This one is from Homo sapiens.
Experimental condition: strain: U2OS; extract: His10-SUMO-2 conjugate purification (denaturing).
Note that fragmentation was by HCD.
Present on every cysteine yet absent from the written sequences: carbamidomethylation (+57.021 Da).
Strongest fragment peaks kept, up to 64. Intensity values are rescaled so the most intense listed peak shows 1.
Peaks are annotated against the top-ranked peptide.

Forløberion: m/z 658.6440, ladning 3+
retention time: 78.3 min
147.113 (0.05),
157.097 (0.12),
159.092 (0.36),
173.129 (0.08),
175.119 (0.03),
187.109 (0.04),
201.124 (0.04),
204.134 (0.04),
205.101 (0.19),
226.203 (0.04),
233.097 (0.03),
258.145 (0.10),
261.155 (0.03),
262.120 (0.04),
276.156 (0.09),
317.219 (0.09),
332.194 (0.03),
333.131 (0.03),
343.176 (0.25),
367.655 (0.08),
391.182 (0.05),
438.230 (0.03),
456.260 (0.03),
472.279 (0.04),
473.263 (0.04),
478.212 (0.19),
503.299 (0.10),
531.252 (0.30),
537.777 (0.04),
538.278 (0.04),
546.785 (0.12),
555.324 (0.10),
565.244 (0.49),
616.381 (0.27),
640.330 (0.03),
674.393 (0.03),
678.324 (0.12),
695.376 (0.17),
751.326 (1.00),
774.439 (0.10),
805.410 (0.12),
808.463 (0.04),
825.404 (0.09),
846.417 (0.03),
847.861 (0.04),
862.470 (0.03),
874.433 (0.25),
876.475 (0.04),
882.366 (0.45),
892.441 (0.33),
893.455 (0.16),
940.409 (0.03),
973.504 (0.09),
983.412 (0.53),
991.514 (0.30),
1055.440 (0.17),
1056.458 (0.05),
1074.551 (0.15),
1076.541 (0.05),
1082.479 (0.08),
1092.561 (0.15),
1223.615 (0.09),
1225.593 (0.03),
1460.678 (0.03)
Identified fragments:
147.113 → y1
276.156 → y2
391.182 → y3
478.212 → y4
565.244 → y5
751.326 → y6
882.366 → y7
983.412 → y8
1082.479 → y9
472.279 → b4
805.410 → b7
892.441 → b8
991.514 → b9
1092.561 → b10
546.785 → b10++
1223.615 → b11
258.145 → y2-H2O
367.655 → y6-NH3++
640.330 → b6-H2O
874.433 → b8-H2O
973.504 → b9-H2O
1074.551 → b10-H2O
537.777 → b10-H2O++
538.278 → b10-NH3++
173.129 → int. VT-CO
187.109 → int. SV
201.124 → int. VT
205.101 → int. TM-CO
233.097 → int. TM
159.092 → Imm-W
Top hit: KTLEGEFSVTMWSSDEK (very strong)
Mods: none; Monoisotopic mass: 1972.9088 Da; Species: Homo sapiens; Measured neutral mass: 1972.910 Da